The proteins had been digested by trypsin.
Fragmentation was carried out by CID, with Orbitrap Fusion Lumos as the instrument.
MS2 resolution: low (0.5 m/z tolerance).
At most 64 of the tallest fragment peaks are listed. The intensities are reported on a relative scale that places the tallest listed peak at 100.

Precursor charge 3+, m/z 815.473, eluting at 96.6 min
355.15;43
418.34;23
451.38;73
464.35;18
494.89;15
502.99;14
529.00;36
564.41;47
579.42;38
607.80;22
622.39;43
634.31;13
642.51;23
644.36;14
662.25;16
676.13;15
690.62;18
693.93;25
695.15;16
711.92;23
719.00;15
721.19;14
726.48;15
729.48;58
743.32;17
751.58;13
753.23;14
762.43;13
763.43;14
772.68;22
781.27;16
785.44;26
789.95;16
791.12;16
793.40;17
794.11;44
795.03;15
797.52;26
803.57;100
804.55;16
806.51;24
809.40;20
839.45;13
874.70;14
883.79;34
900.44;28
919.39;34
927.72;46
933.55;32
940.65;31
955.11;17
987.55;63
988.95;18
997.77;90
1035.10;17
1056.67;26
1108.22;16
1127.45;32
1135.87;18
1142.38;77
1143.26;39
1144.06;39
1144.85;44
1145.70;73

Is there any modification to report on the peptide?
Yes, the following: a TMTpro tag on the N-terminus, a TMTpro tag on K12 and a TMTpro tag on K13.

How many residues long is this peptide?
Length: 13 residues.

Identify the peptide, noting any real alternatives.
1. (tmtpro)-DLEEQIETELGK(tmtpro)K(tmtpro) [very strong]

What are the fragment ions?
451.38 [y1], 634.31 [a3], 642.51 [y6++], 644.36 [b3-H2O], 662.25 [b3], 753.23 [b10++], 763.43 [y8++ or a4], 883.79 [y2], 919.39 [b5], 940.65 [y3], 997.77 [b12++]